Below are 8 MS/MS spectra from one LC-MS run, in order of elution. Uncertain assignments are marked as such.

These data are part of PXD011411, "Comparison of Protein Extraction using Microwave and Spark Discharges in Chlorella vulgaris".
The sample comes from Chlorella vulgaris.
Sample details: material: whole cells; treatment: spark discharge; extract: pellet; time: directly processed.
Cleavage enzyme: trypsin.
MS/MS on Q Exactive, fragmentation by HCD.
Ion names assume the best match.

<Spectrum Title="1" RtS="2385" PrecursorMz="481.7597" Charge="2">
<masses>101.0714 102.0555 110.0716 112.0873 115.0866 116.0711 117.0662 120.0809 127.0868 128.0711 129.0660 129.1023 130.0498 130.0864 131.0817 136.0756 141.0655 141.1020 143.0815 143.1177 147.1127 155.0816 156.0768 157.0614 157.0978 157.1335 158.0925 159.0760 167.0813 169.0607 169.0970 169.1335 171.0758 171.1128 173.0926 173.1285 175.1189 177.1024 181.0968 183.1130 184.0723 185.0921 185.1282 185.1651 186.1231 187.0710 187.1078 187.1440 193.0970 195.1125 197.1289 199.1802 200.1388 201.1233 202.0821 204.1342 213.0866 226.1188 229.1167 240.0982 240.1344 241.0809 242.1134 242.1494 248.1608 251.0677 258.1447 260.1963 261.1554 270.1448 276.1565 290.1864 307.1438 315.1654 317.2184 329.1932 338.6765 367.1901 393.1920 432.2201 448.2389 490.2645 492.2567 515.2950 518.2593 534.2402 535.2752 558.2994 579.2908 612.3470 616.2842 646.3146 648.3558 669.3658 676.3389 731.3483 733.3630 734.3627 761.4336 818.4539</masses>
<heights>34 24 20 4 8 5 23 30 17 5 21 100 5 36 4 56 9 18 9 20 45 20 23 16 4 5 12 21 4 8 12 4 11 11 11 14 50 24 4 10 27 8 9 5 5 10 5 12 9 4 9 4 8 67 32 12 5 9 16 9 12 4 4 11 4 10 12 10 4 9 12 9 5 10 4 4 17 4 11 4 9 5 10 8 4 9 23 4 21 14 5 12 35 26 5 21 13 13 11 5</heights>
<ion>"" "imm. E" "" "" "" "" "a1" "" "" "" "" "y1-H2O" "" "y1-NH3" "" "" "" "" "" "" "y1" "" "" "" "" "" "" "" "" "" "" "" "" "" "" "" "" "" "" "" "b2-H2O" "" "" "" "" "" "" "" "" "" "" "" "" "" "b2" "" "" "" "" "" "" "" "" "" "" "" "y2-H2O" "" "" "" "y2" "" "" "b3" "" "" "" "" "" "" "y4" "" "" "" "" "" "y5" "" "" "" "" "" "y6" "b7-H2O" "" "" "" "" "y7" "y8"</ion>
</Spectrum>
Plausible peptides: {"[Carbamidomethyl]-SGLLSTAEK": "85%"}
Modifications: carbamidomethylation on the N-terminus | Formula: C40H71N11O16

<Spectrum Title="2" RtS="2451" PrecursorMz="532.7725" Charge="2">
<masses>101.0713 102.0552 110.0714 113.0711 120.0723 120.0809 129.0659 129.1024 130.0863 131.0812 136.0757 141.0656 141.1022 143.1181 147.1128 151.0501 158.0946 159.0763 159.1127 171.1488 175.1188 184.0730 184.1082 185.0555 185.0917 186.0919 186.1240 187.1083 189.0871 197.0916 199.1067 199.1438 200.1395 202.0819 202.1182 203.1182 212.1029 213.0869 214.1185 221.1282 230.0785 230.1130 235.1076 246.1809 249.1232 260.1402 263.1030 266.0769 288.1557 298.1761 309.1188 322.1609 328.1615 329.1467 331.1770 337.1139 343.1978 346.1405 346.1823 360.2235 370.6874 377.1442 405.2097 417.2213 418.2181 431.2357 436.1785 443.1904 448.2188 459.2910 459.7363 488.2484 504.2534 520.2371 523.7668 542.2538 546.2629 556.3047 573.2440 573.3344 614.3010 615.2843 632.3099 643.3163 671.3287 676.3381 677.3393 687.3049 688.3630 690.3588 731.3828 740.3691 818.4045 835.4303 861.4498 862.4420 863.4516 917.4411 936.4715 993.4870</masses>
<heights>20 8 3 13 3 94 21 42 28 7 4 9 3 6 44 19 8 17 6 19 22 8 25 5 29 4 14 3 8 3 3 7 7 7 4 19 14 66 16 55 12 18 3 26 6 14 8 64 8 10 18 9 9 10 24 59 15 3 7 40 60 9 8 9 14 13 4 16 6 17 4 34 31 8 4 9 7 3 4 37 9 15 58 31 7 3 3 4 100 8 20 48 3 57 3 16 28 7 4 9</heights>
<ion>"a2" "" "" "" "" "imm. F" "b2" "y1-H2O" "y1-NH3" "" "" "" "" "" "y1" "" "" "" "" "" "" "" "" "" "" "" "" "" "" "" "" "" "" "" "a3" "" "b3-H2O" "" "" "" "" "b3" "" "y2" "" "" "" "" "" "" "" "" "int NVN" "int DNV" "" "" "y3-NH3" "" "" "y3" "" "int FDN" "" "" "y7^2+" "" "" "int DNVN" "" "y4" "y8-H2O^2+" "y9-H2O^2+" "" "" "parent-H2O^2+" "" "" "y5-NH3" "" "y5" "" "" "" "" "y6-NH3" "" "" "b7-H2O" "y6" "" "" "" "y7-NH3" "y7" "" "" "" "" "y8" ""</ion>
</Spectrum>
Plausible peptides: {"AGTFDNVNVK": "99%"}
Modifications: none | Formula: C46H73N13O16 | Specificity: one end was not made by the enzyme

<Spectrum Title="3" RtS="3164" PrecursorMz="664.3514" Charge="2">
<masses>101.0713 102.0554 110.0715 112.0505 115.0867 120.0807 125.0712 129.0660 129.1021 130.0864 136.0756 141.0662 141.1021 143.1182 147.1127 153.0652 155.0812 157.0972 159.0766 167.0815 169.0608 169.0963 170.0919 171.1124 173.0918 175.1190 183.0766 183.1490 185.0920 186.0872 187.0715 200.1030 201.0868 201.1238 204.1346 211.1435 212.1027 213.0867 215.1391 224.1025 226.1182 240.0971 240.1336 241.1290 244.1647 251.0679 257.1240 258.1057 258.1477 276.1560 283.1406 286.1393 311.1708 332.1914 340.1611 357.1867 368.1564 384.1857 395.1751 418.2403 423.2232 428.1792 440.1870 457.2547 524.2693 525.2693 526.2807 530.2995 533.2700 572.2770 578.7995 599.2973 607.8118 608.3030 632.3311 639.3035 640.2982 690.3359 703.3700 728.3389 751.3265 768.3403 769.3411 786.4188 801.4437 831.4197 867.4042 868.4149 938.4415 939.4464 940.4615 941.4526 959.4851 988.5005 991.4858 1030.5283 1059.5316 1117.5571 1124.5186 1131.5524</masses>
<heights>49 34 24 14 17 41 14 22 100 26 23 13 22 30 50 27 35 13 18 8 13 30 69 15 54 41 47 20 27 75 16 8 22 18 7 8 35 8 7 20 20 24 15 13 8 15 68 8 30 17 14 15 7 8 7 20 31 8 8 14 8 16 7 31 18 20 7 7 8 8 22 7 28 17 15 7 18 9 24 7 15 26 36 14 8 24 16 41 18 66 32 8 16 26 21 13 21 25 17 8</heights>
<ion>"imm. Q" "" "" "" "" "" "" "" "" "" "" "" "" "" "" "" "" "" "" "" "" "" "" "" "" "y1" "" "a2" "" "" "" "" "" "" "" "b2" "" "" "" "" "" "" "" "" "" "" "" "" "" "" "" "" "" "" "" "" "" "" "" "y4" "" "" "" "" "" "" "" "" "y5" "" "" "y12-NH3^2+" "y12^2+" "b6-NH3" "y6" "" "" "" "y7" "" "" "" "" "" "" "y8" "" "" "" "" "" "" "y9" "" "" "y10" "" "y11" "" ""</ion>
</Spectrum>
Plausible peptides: {"LPSAQQAVDATAR": "90%"}
Modifications: none | Formula: C55H94N18O20 | Specificity: one end was not made by the enzyme

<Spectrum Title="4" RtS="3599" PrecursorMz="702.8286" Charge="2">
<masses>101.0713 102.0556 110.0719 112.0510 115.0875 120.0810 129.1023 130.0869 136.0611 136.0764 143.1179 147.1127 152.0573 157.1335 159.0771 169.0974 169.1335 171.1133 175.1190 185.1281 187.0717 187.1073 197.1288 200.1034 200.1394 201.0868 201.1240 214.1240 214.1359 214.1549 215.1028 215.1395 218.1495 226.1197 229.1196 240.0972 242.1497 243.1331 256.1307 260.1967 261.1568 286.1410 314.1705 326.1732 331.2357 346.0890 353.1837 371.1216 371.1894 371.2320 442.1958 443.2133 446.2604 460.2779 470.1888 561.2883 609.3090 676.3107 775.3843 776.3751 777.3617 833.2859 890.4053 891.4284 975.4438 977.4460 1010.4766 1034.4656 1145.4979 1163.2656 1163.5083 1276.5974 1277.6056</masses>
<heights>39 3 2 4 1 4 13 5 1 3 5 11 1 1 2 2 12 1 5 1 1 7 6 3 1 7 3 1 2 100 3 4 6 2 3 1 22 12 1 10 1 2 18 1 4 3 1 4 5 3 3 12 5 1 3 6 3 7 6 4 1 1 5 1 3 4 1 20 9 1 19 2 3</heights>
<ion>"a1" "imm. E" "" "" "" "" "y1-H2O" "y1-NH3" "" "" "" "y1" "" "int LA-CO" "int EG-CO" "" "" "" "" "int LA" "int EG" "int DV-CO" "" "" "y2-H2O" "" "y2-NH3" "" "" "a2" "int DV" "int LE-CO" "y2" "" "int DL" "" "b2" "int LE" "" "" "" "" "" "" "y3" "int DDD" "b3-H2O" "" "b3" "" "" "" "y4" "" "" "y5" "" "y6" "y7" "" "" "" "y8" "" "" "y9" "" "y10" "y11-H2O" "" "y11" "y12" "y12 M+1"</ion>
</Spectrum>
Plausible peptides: {"[Carbamidomethyl]-ALEGSDVDDDLAK": "80%"}

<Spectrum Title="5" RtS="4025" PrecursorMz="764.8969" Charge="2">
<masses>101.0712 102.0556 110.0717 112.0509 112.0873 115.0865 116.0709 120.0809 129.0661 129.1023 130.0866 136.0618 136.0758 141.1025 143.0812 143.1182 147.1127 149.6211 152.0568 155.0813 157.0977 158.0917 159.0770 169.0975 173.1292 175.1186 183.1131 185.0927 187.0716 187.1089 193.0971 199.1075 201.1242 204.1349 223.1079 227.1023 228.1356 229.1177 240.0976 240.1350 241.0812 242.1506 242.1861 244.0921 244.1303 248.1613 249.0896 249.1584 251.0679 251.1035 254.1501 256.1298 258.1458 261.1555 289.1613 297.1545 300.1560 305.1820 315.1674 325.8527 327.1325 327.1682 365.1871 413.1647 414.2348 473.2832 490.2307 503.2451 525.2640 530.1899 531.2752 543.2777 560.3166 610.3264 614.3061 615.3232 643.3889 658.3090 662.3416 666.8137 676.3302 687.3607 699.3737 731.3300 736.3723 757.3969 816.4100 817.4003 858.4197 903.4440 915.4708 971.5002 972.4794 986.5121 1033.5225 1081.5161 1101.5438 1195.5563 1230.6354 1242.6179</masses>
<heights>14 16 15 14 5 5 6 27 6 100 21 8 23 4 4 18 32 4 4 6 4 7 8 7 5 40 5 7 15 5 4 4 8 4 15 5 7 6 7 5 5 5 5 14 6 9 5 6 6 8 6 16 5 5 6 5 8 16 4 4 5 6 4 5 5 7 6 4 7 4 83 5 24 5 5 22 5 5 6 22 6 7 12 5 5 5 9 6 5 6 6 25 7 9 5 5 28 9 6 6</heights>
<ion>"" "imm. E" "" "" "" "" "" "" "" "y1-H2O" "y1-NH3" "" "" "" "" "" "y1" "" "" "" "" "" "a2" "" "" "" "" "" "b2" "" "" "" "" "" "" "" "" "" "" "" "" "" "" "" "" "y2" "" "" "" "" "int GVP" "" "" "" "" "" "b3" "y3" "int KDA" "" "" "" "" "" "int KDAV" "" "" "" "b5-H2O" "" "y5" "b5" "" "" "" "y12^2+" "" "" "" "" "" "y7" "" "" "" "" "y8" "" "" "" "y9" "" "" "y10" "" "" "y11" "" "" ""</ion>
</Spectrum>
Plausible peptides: {"DAIKDAVEGVPEGTK": "99%"}
Modifications: none | Formula: C65H109N17O25 | Specificity: one end was not made by the enzyme

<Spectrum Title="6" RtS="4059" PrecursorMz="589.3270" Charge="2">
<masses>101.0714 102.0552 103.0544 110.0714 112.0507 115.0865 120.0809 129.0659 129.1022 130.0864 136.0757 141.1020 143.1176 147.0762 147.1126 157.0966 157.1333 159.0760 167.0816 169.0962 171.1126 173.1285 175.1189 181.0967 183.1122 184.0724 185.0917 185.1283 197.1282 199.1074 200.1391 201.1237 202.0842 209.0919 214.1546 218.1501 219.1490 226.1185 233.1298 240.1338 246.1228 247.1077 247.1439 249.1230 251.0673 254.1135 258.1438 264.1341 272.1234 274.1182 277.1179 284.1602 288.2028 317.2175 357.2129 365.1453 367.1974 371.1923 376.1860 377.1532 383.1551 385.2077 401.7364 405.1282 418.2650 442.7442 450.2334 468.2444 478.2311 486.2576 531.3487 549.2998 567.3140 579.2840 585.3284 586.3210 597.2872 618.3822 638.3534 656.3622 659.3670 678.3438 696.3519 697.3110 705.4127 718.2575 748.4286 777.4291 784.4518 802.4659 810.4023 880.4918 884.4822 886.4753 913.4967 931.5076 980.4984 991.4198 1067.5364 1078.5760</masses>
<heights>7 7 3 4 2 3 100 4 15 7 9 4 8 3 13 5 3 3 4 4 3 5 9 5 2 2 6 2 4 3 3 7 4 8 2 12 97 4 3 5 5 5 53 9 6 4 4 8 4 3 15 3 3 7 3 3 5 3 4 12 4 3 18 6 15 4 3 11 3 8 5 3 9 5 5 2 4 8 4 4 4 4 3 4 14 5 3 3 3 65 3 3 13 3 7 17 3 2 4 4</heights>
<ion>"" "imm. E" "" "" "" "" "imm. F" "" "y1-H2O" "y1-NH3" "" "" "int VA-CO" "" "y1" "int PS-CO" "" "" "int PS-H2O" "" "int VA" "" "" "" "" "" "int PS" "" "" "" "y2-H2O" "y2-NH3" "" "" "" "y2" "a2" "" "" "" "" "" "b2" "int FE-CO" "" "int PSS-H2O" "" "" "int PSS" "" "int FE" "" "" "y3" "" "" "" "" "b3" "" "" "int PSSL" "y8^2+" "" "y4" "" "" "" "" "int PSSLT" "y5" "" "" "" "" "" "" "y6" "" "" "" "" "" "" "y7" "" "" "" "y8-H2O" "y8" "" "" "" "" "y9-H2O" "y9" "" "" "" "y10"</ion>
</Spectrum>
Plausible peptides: {"VFEPSSLTVAK": "99%"}
Modifications: none | Formula: C54H88N12O17 | Specificity: one end was not made by the enzyme

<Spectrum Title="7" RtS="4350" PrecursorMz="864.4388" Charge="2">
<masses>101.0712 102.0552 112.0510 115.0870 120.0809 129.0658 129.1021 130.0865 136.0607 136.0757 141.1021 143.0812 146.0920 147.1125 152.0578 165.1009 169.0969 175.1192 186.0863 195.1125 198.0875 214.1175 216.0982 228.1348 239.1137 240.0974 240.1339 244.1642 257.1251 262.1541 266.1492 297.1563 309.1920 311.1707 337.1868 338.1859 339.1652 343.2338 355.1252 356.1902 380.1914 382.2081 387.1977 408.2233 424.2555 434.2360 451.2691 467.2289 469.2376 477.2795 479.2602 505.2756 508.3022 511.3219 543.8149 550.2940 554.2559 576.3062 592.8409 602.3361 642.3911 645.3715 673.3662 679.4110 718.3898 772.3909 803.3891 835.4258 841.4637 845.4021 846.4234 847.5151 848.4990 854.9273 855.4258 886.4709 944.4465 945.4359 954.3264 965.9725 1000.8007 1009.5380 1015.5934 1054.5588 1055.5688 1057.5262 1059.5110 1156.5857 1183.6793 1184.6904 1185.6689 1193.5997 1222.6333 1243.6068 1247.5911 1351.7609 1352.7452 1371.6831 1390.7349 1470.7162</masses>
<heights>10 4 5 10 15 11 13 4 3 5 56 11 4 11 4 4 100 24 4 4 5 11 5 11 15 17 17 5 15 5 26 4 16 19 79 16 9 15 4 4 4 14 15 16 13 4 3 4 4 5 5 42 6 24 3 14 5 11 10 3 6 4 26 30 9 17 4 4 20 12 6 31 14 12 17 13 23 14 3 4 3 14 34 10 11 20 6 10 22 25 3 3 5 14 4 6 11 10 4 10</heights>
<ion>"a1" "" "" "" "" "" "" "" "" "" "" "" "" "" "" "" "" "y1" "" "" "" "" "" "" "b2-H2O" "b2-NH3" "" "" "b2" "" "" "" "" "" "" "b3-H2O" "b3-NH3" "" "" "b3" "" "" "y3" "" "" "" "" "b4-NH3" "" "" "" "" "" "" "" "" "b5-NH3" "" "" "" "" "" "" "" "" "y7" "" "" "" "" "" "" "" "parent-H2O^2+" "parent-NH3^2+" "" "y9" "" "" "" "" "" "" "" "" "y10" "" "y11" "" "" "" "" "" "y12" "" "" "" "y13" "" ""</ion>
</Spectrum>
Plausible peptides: {"QQVQSVLGDGNLTPDR with an M+1 precursor": "99%"}
Modifications: none | Formula: C71H119N23O27

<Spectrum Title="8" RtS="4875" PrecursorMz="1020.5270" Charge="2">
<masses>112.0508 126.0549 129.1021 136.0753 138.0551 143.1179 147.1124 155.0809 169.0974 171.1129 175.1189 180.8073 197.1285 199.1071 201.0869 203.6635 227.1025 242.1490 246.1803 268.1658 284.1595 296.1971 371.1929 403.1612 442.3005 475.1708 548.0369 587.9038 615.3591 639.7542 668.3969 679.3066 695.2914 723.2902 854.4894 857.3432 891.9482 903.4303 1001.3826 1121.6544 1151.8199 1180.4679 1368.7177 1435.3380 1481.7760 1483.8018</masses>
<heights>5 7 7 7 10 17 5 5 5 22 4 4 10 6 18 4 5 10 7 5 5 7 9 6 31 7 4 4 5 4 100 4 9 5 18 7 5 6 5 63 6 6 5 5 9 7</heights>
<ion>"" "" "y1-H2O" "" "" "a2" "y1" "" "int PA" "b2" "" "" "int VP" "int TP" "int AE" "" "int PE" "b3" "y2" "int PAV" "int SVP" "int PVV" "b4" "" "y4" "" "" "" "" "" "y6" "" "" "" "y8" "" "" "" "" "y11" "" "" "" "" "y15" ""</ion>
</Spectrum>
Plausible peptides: {"AVAESTN[Deamidated]GSTPAVSVPEPVVK": "90%"}
Modifications: deamidation on N7 | Formula: C88H146N22O33